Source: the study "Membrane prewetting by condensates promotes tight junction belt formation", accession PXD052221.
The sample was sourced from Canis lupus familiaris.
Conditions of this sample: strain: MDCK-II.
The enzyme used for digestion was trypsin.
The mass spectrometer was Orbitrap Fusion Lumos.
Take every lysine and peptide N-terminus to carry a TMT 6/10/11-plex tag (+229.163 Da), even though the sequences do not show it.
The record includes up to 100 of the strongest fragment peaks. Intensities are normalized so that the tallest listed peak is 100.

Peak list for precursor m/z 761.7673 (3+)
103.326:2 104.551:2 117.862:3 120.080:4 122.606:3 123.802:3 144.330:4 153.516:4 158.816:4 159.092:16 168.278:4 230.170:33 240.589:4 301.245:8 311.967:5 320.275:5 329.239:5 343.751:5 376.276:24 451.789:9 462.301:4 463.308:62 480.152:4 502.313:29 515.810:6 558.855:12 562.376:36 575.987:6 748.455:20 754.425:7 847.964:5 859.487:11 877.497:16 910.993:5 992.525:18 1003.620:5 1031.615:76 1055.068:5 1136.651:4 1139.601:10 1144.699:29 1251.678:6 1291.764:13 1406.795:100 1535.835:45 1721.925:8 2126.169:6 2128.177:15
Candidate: VKSEEIFDEWVSK
ID confidence: 0.99
Mods: only the fixed ones; Theoretical neutral mass: 2282.2767 Da; Error: +1.5 ppm; Matched intensity: 78%; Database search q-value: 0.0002
Annotated peaks: 376.276 -> y1, 463.308 -> y2, 562.376 -> y3, 748.455 -> y4, 877.497 -> y5, 992.525 -> y6, 1139.601 -> y7, 329.239 -> b1, 343.751 -> b2 2+, 451.789 -> b4 2+, 1031.615 -> b5, 1144.699 -> b6, 1291.764 -> b7, 1406.795 -> b8, 1535.835 -> b9, 1721.925 -> b10, 910.993 -> b11 2+, 859.487 -> y5-H2O, 301.245 -> a1, 1003.620 -> a5, 120.080 -> imm F, 159.092 -> imm W, 230.170 -> intact tag